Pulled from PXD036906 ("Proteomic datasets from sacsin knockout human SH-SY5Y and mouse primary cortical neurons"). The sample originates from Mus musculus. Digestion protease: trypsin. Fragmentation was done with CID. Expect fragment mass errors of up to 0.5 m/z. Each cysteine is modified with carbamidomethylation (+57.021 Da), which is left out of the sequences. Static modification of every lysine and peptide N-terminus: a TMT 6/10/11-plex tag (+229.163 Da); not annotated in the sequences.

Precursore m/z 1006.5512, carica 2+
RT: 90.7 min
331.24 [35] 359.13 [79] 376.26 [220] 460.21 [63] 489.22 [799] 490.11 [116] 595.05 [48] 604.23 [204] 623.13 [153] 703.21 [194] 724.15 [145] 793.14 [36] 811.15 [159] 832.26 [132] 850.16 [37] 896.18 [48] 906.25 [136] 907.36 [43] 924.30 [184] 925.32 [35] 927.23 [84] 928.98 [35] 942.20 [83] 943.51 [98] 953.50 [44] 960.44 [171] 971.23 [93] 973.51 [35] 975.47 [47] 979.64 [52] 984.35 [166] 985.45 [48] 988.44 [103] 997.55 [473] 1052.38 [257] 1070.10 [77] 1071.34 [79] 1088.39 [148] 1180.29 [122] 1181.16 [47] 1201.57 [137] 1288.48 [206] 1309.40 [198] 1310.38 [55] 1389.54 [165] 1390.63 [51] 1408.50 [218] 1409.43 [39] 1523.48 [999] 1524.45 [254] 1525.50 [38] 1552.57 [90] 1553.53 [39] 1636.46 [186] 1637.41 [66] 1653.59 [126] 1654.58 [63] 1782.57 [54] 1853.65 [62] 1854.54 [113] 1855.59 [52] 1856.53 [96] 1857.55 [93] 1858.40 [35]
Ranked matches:
- ETYTSLQQEVDIK	0.99
Molecular formula: C83[13C]8H148N18[15N]2O30
Calculated mass: 2011.0879 Da
Intensity explained: 77%
Bonds covered: 12 of 12
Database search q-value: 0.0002
Order not fixed by the main ion series: none
Marked peaks: 1523.48 b11+, 489.22 y2+, 997.55 precursor-H2O++, 1052.38 b7+, 1524.45 b11+ 13C, 376.26 y1+, 1408.50 b10+, 1288.48 y9+, 604.23 y3+, 1309.40 b9+, 703.21 y4+, 924.30 b6+, 960.44 y6+, 1389.54 y10+, 811.15 b5+, 623.13 b3+, 1088.39 y7+, 724.15 b4+, 1201.57 y8+, 906.25 b6-H2O+, 832.26 y5+, 1653.59 y12+, 1180.29 b8+, 490.11 y2+ 13C, 1552.57 y11+, 1071.34 y7-NH3+, 1654.58 y12+ 13C, 460.21 b2+, 1310.38 b9+ 13C, 896.18 a6+, 595.05 a3+, 1181.16 b8+ 13C, 907.36 b6-H2O+ 13C, 1409.43 b10+ 13C, 1553.53 y11+ 13C, 793.14 b5-H2O+, 925.32 b6+ 13C